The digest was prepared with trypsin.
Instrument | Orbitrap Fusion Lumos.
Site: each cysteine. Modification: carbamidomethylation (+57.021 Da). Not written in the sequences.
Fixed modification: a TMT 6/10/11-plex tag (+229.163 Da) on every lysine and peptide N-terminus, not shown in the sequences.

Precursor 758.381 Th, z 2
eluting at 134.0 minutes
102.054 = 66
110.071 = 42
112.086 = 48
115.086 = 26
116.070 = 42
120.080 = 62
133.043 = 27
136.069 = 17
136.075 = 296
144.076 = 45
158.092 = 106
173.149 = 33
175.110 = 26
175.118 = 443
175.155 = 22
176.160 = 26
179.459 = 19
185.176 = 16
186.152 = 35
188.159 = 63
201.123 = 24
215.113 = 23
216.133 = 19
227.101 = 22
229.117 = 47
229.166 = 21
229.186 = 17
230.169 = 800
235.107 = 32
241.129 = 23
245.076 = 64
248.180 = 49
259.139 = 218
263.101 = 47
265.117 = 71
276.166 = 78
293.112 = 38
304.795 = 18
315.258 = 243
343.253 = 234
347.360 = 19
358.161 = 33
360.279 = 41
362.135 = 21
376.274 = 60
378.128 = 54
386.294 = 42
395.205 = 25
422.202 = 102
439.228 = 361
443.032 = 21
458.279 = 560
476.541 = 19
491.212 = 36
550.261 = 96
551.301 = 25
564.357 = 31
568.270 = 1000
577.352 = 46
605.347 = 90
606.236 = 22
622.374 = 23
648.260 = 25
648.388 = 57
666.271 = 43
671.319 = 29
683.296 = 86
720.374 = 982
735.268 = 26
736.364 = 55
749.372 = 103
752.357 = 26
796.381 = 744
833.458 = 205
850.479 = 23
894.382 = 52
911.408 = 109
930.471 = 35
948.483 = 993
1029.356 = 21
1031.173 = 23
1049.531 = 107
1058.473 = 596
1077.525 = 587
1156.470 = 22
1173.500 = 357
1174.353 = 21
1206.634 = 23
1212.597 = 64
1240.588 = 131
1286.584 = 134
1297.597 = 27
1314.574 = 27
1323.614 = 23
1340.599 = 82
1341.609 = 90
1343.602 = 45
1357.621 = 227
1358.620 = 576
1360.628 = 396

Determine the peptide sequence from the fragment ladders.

Neutral mass 1514.747 Da (precursor m/z 758.381, 2+).

y series from the C-terminal end, starting value H2O + H+ (19.018):
y1 175.118: +156.100 = R
y2 276.166: +101.048 = T
y3 439.228: +163.062 = Y
y4 568.270: +129.042 = E
y5 683.296: +115.026 = D
y6 796.381: +113.085 = L/I
y7 911.408: +115.027 = D
y8 1058.473: +147.065 = F
y9 1173.500: +115.027 = D
How far from the last y ion to MH+? 342.25 = L/I with the terminal +229.16

From the N-terminus, the b series, with one proton (1.007) as its origin:
b1 343.253: +342.246 = L/I with the terminal +229.16
b2 458.279: +115.026 = D
b3 605.347: +147.068 = F
b4 720.374: +115.027 = D
b5 833.458: +113.084 = L/I
b6 948.483: +115.025 = D
b7 1077.525: +129.042 = E
b8 1240.588: +163.063 = Y
MH+ - H2O - last b ion: 257.16 = possibly R + T

Match: IDFDLDEYTR, calculated mass 1514.746 Da. Note that the steps do not separate L from I.

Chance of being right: 0.99
Assignments: y1 = 175.118, y2 = 276.166, y3 = 439.228, y4 = 568.270, y5 = 683.296, y6 = 796.381, y7 = 911.408, y8 = 1058.473, y9 = 1173.500, b1 = 343.253, b2 = 458.279, b3 = 605.347, b4 = 720.374, b5 = 833.458, b6 = 948.483, b7 = 1077.525, b8 = 1240.588, y1-NH3 = 158.092, y2-NH3 = 259.139, y3-NH3 = 422.202, y4-H2O = 550.261, y5-NH3 = 666.271, y7-NH3 = 894.382, y9-NH3 = 1156.470, b6-H2O = 930.471, b9-H2O = 1323.614, a1 = 315.258, a3 = 577.352, a7 = 1049.531, a8 = 1212.597, precursor-H2O++ = 749.372, internal DL-CO = 201.123, internal DL = 229.117, internal DF-CO = 235.107, internal DE = 245.076, internal DF = 263.101, internal YT = 265.117, internal EY = 293.112, internal LDE = 358.161, internal DFD = 378.128, internal DFDL = 491.212, E immonium = 102.054, R-NH3 immonium = 112.086, F immonium = 120.080, Y immonium = 136.075, tag ion = 230.169